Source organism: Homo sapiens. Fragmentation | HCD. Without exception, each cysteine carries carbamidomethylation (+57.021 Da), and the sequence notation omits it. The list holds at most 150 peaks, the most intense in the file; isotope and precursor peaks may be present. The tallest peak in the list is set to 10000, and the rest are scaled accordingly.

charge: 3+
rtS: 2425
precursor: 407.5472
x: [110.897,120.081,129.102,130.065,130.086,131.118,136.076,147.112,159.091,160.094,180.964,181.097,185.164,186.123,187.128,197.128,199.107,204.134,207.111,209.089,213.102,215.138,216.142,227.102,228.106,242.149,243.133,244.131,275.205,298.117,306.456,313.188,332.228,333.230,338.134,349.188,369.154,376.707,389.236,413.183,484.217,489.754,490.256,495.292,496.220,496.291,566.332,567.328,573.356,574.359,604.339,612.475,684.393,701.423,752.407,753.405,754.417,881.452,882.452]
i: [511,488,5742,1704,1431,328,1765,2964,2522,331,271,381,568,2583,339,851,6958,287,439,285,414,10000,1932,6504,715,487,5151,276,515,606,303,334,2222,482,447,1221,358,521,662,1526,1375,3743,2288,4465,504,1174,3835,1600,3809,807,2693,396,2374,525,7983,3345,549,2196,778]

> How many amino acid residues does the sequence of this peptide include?
10 residues.

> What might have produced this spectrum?
1) IEPEWAYGKK	99%

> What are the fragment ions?
y1 147.112, y2 275.205, y3 332.228, y4 495.292, y5 566.332, y6 752.407, y6^2 376.707, y7 881.452, y8^2 489.754, b2 243.133, y1-H2O 129.102, y1-NH3 130.086, a2 215.138, int(GK) 186.123, int(EP-CO) 199.107, int(EP) 227.102, int(YGK) 349.188, int(PEW) 413.183, int(PEWA) 484.217, Y immonium 136.076, W immonium 159.091, W immonium isotope 160.094, int(GK) isotope 187.128, a2 isotope 216.142, int(EP) isotope 228.106, y3 isotope 333.230, y8^2 isotope 490.256, y4 isotope 496.291, y6 isotope 753.405, y7 isotope 882.452